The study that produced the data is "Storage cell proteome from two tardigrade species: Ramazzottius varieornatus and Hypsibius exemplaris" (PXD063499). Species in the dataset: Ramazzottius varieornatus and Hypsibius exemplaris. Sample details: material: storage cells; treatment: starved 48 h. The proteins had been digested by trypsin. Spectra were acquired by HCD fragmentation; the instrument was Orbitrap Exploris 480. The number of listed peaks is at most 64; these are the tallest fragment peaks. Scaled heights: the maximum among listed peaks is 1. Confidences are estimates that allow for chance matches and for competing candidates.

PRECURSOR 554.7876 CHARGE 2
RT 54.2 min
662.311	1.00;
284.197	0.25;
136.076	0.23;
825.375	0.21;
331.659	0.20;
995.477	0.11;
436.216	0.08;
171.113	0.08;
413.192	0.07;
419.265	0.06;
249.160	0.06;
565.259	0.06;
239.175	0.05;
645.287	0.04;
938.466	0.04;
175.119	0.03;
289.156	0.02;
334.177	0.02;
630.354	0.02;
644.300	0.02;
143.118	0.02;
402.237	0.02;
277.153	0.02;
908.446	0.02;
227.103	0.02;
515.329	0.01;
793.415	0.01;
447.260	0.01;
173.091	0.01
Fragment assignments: y1 175.119; y4 436.216; y5 565.259; y6 662.311; y6^2 331.659; y7 825.375; y7^2 413.192; y8 938.466; y9 995.477; b2 171.113; b3 284.197; b4 447.260; y6-18 644.300; y6-17 645.287; a2 143.118; a4 419.265; int. PE 227.103; int. LY-28 249.160; int. LY 277.153; int. GLY 334.177; immonium Y 136.076
Best match: LGLYPESSSR - 99%
PTMs: none
Molecular formula: C48H77N13O17
Precursor mass error: +4.2 ppm
Cleavages seen: 7 of 9
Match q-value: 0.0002
Neutral mass: 1107.561 Da
Order not fixed by the main ion series: none